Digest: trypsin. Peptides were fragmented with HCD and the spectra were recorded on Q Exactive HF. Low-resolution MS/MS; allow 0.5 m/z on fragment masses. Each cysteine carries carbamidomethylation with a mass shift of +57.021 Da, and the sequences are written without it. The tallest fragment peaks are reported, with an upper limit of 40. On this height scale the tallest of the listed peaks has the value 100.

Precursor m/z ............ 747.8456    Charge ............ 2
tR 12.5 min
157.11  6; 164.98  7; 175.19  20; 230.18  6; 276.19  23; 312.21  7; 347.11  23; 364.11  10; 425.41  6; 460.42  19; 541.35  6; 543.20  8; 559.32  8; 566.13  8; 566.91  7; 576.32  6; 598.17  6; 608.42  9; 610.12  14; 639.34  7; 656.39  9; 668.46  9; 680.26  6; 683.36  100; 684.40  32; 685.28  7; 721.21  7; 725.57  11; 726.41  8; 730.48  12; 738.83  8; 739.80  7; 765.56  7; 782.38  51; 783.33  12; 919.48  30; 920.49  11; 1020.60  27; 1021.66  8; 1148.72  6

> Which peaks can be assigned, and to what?
175.19: y1 +R, 312.21: y2 +H, 425.41: y3 +L, 668.46: y6 +ATA, 725.57: y7 +G, 782.38: y8 +G, 919.48: y9 +H, 460.42: y9²⁺, 1020.60: y10 +T, 1148.72: y11 +Q, 276.19: b2 +CD, 347.11: b3 +A, 576.32: b5 +QT, 157.11: y1-H2O, 765.56: y8-NH3, 559.32: b5-NH3, 738.83: parent-H2O²⁺, 783.33: y8 iso1, 920.49: y9 iso1, 1021.66: y10 iso1

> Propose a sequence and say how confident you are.
CDAQTHGGATALHR
How sure: near certain